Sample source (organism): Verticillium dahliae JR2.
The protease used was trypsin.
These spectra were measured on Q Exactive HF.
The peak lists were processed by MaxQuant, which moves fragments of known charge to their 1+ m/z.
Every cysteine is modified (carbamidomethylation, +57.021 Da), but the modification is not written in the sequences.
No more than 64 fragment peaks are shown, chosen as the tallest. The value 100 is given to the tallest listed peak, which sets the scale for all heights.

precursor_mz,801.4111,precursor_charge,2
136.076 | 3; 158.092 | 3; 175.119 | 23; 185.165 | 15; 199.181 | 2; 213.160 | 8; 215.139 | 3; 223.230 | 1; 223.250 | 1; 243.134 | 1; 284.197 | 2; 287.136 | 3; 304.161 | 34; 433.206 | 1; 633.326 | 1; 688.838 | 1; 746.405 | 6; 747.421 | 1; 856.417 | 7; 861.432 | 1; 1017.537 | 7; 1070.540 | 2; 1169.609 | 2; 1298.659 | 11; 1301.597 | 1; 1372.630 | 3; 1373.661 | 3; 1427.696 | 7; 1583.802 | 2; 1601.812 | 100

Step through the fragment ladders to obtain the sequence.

Precursor m/z = 801.4111, charge = 2+, neutral mass = 1600.808 Da.

y-ion ladder, read starting at the C-terminus, from H2O plus a proton (19.018):
y1 175.119: +156.101 = R
y2 304.161: +129.042 = E
y3 433.206: +129.045 = E
y5 633.326: +200.120 = maybe L/I + S, or T + V; order not shown
y6 746.405: +113.079 = L/I
y7 861.432: +115.027 = D
y8 1017.537: +156.105 = R
Whole peptide (MH+) minus the last y ion: 584.28 = a stretch of undetermined residues

b series (read from the N-terminus; start 1.007, a proton):
b2 213.160: +212.153 = maybe L/I + V; order not shown
b3 284.197: +71.037 = A
b ion 856.417: +572.220 = a stretch of undetermined residues
b ion 1070.540: +214.123 = maybe L/I + T; order not shown
b ion 1169.609: +99.069 = V
b ion 1298.659: +129.050 = E
b ion 1427.696: +129.037 = E
Subtracting water and the last b ion from MH+: 156.11 = R

From b 284.197, y 1017.537 and the neutral mass: 301.09 = maybe D + W; order not shown
From b 1070.540, y 633.326 and the neutral mass: 101.04 = T

From these steps alone: [212.153]A[301.09]RDLTVEER. L stands for leucine or isoleucine, which have the same mass.

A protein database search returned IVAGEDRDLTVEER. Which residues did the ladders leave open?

- IV: calculated 212.152, observed 212.153
- GED: calculated 301.091, observed 301.09
Calculated mass 1600.806 Da; observed 1600.808 Da.

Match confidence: 0.99
What each peak is: y(1)-NH3 158.092, y(1) 175.119, a(2) 185.165, b(2) 213.160, int(LT) 215.139, b(3) 284.197, y(2)-NH3 287.136, y(2) 304.161, y(3) 433.206, y(5) 633.326, y(6) 746.405, b(8) 856.417, y(7) 861.432, y(8) 1017.537, b(10) 1070.540, b(11) 1169.609, b(12) 1298.659, y(11)-NH3 1301.597, y(12)-NH3 1372.630, b(13) 1427.696, precursor 1601.812